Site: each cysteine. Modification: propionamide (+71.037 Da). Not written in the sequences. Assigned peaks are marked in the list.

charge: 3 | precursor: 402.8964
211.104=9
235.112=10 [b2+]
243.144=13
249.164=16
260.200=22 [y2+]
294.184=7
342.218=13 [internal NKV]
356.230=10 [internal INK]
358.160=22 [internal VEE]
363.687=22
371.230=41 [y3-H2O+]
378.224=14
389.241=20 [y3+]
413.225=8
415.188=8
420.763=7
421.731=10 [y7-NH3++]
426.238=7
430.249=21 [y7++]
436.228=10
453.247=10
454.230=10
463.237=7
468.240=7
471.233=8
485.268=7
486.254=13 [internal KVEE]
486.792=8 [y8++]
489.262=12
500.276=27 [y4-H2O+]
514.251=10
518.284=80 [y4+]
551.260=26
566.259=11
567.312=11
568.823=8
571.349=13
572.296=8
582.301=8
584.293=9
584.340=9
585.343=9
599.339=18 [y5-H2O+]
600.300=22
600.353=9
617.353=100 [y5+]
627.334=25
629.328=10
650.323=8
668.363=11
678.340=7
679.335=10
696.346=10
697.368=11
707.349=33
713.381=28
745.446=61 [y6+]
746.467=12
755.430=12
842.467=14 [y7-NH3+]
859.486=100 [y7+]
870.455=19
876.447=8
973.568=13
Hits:
  AYINKVEELK (confidence 99%)
Mods: none; Elemental formula: C55H91N13O17; Calculated monoisotopic mass: 1205.6656 Da; Matched intensity: 51%

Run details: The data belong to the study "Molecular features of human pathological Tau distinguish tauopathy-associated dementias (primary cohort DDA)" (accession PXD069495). This one is from Homo sapiens. Proteolysis: trypsin. Data acquired on timsTOF Pro.